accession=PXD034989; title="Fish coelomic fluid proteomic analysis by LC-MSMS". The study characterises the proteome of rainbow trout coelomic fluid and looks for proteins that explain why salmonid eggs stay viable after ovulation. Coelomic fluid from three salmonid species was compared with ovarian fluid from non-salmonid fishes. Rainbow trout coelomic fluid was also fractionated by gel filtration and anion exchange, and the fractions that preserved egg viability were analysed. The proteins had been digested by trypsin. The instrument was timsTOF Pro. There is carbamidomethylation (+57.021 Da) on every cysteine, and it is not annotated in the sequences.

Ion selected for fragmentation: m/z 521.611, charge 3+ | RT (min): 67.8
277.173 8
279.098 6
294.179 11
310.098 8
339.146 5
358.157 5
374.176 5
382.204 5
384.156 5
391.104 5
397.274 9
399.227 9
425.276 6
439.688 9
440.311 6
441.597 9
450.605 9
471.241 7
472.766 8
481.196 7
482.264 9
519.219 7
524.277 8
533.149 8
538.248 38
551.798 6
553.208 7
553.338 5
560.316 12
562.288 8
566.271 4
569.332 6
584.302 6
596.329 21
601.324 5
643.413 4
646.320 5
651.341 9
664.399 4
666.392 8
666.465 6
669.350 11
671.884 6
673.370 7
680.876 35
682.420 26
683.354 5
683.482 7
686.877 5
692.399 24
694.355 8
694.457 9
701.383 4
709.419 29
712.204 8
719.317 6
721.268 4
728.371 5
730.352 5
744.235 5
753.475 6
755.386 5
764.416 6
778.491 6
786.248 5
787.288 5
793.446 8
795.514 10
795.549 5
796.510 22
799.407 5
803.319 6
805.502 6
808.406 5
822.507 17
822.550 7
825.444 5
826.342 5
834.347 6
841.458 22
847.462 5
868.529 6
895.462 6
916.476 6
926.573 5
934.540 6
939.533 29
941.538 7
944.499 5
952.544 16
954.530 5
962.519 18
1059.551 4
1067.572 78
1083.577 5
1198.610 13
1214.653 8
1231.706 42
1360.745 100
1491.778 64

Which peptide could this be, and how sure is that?
AMELRPTLIEDFK
Assignment confidence: 0.99

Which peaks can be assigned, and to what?
294.179 -> y2; 374.176 -> internal MEL; 425.276 -> internal PTLI; 471.241 -> internal LIED; 472.766 -> y8-H2O++; 538.248 -> y4; 601.324 -> b5; 651.341 -> y5; 671.884 -> y11-H2O++; 680.876 -> y11++; 764.416 -> y6; 799.407 -> b7; 847.462 -> y7-H2O; 895.462 -> b8-NH3; 944.499 -> y8-H2O; 962.519 -> y8; 1231.706 -> y10; 1360.745 -> y11; 1491.778 -> y12

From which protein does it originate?
Protein AMBP (A0A8C1XZ57, Cyprinus carpio), residues 141 to 153; it is shared, with other genes numbering 6.